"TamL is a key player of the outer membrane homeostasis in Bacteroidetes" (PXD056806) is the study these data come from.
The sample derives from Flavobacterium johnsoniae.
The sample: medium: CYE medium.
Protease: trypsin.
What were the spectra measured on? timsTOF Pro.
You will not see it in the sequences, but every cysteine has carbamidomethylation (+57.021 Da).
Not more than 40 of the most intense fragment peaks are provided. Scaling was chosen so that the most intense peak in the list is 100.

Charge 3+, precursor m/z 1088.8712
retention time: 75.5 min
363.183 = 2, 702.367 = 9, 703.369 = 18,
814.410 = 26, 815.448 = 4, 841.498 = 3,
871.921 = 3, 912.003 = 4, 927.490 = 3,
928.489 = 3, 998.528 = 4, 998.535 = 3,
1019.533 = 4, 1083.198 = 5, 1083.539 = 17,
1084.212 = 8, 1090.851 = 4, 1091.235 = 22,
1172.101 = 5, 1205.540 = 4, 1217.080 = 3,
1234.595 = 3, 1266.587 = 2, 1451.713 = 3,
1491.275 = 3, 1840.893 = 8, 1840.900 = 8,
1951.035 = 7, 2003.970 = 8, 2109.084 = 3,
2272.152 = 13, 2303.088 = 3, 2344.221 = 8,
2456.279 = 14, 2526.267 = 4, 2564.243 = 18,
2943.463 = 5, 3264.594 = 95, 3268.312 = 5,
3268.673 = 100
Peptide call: SYAFNRLPNGSGTFTQVYQNGFLPEIESK
Probability correct: 90%
Molecular formula: C148H218N38O46
Monoisotopic mass: 3263.5887 Da
Bond coverage: 9 of 28
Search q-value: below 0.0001
Protein: Iron complex outermembrane recepter protein (SAMN05444388_101451, A0A1M5GK54)
Location: 377-405
Order not shown by the fragments: S1-A3, F4-R6, L7-V17, Q19-N20, P24-I26, E27-K29
Assignments: y3 (363.183), y6 (702.367), y7 (815.448), y9 (1019.533), p-NH3^3 (1083.198), p-NH3^3 13C (1083.539), b22-NH3^2 (1217.080), b26^2 (1451.713), b17 (1840.900), b18 (2003.970), b21 (2303.088), y23 (2526.267), y26 (2943.463), p (3264.594)